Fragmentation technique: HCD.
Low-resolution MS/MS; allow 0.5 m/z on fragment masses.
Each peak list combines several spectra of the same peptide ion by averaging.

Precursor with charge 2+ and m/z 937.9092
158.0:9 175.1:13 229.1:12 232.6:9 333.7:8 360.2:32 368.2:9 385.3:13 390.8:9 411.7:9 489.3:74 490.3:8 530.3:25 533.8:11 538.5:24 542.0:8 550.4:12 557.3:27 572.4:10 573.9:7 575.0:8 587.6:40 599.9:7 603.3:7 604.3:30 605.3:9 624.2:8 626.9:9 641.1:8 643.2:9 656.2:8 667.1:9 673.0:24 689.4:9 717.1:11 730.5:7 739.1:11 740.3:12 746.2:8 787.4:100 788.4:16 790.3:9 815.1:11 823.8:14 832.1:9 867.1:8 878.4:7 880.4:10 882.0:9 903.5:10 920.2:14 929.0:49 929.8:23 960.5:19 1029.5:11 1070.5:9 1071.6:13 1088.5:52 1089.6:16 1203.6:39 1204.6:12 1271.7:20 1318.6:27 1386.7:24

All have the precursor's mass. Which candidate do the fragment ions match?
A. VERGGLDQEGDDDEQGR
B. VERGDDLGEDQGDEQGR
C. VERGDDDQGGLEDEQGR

Which one? C, VERGDDDQGGLEDEQGR.

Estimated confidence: 99%
Assigned peaks: 787.4 is b7, 489.3 is y4, 1088.5 is y10, 929.0 is p-H2O 2+, 1203.6 is y11, 360.2 is y3, 604.3 is y5, 1318.6 is y12, 557.3 is b5, 1386.7 is b13, 1271.7 is b12, 960.5 is y9, 1089.6 is y10 isotope, 788.4 is b7 isotope, 385.3 is b3, 175.1 is y1, 1204.6 is y11 isotope, 229.1 is b2, 1029.5 is b10, 903.5 is y8, 1070.5 is y10-H2O, 605.3 is y5 isotope, 368.2 is b3-NH3, 490.3 is y4 isotope, 746.2 is y14 2+